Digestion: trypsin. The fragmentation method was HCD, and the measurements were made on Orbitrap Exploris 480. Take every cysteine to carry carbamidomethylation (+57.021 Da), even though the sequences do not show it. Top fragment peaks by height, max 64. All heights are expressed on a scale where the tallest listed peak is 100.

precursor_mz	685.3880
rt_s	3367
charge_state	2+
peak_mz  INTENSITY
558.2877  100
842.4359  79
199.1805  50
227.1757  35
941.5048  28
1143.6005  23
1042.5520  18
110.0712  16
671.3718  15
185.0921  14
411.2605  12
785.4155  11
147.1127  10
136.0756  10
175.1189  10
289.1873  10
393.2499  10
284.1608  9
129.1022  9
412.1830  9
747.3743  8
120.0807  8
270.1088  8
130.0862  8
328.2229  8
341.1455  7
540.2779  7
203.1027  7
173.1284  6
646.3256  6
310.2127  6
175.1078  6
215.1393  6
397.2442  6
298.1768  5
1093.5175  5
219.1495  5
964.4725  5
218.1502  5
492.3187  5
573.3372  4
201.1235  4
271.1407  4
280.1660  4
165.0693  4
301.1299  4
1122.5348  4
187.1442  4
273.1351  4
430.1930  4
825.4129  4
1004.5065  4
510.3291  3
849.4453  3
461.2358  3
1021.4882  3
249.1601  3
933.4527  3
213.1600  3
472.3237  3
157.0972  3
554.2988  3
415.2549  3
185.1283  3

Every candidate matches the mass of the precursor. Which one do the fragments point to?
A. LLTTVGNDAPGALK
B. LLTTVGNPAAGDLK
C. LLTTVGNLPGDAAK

Candidate C: LLTTVGNLPGDAAK. Totals of matched b and y ions: 9 for A, 9 for B and 13 for C.

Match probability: 99%
Assignments:
y1 147.11
y2 218.15
y3 289.19
y5 461.24
y6 558.29
y7 671.37
y8 785.42
y9 842.44
y10 941.50
y11 1042.55
y12 1143.60
b2 227.18
b3 328.22
y1-H2O 129.10
y1-NH3 130.09
y2-NH3 201.12
y6-H2O 540.28
y9-NH3 825.41
b3-H2O 310.21
b4-H2O 411.26
b5-H2O 510.33
a2 199.18
int VG 157.10
int TT-CO 175.11
int TT-H2O 185.09
int LT-CO 187.14
int TT 203.10
int LT 215.14
int PGD 270.11
int VGN 271.14
int PGDA 341.15
int PGDAA 412.18
int LTTV 415.25